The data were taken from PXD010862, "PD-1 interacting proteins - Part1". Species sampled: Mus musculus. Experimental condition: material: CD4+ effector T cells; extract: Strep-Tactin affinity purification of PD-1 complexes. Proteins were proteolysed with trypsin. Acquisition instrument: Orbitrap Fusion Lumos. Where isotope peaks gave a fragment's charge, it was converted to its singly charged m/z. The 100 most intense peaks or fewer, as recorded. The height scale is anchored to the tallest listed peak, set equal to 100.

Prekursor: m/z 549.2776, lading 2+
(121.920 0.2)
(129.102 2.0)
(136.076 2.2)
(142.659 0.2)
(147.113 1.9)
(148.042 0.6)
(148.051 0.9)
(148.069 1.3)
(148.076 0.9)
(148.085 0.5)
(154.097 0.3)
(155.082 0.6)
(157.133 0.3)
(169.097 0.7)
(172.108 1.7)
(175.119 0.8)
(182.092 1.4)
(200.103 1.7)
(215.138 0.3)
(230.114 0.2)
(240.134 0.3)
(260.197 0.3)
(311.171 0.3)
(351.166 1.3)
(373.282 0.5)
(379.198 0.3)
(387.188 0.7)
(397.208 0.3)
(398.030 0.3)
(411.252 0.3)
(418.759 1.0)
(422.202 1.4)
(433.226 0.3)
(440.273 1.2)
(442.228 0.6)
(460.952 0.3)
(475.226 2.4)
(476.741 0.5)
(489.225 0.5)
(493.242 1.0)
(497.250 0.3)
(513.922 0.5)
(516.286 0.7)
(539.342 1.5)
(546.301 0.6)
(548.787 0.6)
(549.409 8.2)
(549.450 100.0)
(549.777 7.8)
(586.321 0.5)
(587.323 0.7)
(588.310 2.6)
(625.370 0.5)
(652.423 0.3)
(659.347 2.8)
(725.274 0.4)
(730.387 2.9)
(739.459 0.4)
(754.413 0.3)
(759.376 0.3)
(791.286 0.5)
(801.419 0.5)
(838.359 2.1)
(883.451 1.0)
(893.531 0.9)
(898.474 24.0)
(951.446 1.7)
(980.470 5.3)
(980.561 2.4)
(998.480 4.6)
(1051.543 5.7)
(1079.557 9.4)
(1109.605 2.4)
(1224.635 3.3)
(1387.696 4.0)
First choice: VS(+27.99)EEHDILK - very likely
PTMs: formylation on S2
Calculated mass: 1096.5401 Da
Bond coverage: 7 of 8
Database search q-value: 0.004
Source protein: Hematopoietic lineage cell-specific protein (Hcls1, P49710)
Position in protein: 61-69
Taxon: Mus musculus
Interpreted peaks:
ion	m/z
y1	147.113
y2	260.197
y3	373.282
y5	625.370
y6	754.413
y7	883.451
y7 2+	442.228
y8	998.480
b6	725.274
b7	838.359
b8	951.446
y1-H2O	129.102
y7-H2O 2+	433.226
y8-H2O	980.470